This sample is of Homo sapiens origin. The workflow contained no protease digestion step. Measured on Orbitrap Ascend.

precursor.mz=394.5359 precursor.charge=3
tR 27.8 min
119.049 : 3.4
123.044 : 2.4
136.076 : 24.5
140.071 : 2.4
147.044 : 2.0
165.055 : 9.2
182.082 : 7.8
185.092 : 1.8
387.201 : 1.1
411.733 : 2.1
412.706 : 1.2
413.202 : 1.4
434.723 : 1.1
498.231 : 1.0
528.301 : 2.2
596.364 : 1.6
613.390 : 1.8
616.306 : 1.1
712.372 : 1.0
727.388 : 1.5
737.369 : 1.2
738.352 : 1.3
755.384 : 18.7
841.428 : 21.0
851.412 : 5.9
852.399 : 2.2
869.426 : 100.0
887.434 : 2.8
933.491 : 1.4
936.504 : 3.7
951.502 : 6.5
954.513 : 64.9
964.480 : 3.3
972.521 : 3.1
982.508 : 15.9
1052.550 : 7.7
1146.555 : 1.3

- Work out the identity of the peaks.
  182.08 y1 +Y, 411.73 y6++, 951.50 y7 +E, 1052.55 y8 +T, 387.20 b6++, 887.43 b7 +N, 933.49 y7-H2O, 498.23 b4-H2O, 755.38 b6-H2O, 869.43 b7-H2O, 982.51 b8-H2O, 528.30 internal RTRN, 136.08 Imm-Y

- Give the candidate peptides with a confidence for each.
  ETERTRNLY
ID confidence: confident

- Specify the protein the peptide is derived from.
  Crooked neck-like protein 1 (CRNKL1, Q9BZJ0), residues 691 to 699.